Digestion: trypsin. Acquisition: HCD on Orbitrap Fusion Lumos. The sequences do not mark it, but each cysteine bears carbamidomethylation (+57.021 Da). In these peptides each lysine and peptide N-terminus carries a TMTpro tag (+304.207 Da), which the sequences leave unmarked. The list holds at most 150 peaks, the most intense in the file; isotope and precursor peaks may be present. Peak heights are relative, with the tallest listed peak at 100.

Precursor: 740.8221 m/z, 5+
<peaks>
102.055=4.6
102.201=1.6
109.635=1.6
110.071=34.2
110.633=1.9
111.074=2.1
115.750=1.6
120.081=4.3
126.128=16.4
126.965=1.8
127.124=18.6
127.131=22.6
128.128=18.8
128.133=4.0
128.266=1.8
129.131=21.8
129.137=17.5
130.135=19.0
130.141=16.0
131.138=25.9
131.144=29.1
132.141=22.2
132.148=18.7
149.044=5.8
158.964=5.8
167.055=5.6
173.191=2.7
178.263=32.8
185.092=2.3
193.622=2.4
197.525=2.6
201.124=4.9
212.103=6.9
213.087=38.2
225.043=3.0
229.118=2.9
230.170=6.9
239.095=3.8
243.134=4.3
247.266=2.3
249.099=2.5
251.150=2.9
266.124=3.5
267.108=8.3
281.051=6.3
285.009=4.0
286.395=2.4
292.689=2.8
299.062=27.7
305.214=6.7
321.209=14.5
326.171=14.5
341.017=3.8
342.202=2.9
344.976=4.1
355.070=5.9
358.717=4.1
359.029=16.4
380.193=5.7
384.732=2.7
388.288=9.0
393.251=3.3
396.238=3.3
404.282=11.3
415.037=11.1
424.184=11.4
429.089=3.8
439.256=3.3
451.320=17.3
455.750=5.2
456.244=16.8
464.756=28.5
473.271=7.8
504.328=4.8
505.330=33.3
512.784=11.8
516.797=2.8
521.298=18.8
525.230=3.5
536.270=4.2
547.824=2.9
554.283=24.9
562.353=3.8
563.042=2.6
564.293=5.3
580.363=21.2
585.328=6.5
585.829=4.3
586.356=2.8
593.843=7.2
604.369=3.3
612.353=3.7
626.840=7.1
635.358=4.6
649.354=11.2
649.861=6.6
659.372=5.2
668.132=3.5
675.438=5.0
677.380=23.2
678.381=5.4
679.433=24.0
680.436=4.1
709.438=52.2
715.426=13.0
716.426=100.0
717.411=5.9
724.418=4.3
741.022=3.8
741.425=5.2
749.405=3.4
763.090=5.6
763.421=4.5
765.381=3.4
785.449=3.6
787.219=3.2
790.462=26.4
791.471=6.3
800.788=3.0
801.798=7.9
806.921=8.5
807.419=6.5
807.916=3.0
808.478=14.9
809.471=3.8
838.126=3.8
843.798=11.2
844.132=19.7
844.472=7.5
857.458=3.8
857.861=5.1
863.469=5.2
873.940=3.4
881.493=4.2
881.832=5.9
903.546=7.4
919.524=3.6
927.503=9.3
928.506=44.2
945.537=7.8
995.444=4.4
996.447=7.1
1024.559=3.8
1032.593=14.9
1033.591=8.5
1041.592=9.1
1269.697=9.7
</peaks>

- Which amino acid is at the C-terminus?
  K (lysine).

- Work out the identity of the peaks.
  451.320: y(1)+, 580.363: y(2)+, 679.433: y(3)+, 808.478: y(4)+, 945.537: y(5)+, 473.271: y(5)++, 586.356: y(7)++, 801.798: y(14)+++, 564.293: b(3)+, 677.380: b(4)+, 790.462: b(5)+, 903.546: b(6)+, 1032.593: b(7)+, 585.328: b(8)++, 649.354: b(9)++, 806.921: b(11)++, 863.469: b(12)++, 763.090: b(14)+++, 800.788: b(15)+++, 843.798: b(16)+++, 881.493: b(17)+++, 562.353: y(2)-H2O+, 928.506: y(5)-NH3+, 464.756: y(5)-NH3++, 1041.592: y(6)-NH3+, 521.298: y(6)-NH3++, 659.372: b(4)-H2O+, 380.193: internal LEH, 675.438: internal LEK, 102.055: Imm-E, 110.071: Imm-H, 305.214: intact tag, 126.128: tag reporter, 127.124: tag reporter, 127.131: tag reporter, 128.128: tag reporter, 128.133: tag reporter, 129.131: tag reporter, 129.137: tag reporter, 130.135: tag reporter, 130.141: tag reporter, 131.138: tag reporter, 131.144: tag reporter, 132.141: tag reporter, 132.148: tag reporter, 111.074: Imm-H isotope, 585.829: b(8)++ isotope, 649.861: b(9)++ isotope, 678.381: b(4)+ isotope, 680.436: y(3)+ isotope, 763.421: b(14)+++ isotope, 791.471: b(5)+ isotope, 807.419: b(11)++ isotope, 807.916: b(11)++ 2nd isotope, 844.132: b(16)+++ isotope, 844.472: b(16)+++ 2nd isotope, 881.832: b(17)+++ isotope, 1033.591: b(7)+ isotope

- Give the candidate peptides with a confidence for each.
  1) GDSLILEHQWELEKLELLHEVEK: 99%

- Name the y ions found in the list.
  y1, y2, y3, y4, y5, y7 and y14.

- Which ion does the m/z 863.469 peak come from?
  The peak at m/z 863.469 comes from b(12)++, that is, the first 12 residues (GDSLILEHQWEL), charge 2+.

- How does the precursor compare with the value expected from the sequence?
  The mass error is +1.0 ppm, as the calculated m/z is 740.8214.

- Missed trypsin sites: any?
  1, after K14.